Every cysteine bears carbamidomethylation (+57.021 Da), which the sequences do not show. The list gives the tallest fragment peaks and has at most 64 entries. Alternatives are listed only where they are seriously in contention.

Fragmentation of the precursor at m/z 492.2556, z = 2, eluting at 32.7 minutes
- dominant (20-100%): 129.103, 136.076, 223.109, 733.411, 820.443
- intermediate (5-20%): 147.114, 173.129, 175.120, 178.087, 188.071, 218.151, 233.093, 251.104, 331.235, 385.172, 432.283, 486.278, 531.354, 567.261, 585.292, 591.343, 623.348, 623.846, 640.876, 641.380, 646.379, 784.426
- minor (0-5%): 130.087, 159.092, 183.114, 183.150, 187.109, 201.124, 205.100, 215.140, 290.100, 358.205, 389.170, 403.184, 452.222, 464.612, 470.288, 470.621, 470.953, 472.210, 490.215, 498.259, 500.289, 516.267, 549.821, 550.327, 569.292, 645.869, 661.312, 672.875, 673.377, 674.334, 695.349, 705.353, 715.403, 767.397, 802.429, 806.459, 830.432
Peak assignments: 129.103 -> y1-H2O+, 130.087 -> y1-NH3+, 136.076 -> imm. Y, 147.114 -> y1+, 201.124 -> y2-NH3+, 215.140 -> internal-TL, 218.151 -> y2+, 223.109 -> a2+, 233.093 -> b2-H2O+, 251.104 -> b2+, 290.100 -> internal-SSD, 331.235 -> y3+, 358.205 -> y7-H2O++, 389.170 -> internal-SSDV, 403.184 -> internal-SDVT, 432.283 -> y4+, 531.354 -> y5+, 646.379 -> y6+, 715.403 -> y7-H2O+, 733.411 -> y7+, 802.429 -> y8-H2O+, 820.443 -> y8+
Interpretation: YSSDVTLAK
Chance of being right: 99%
PTMs: none | Chemical formula: C43H70N10O16 | Intensity explained: 66% | Measured neutral mass: 982.497 Da

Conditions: For digestion, trypsin was used. Fragmentation by HCD; spectra measured on Q Exactive.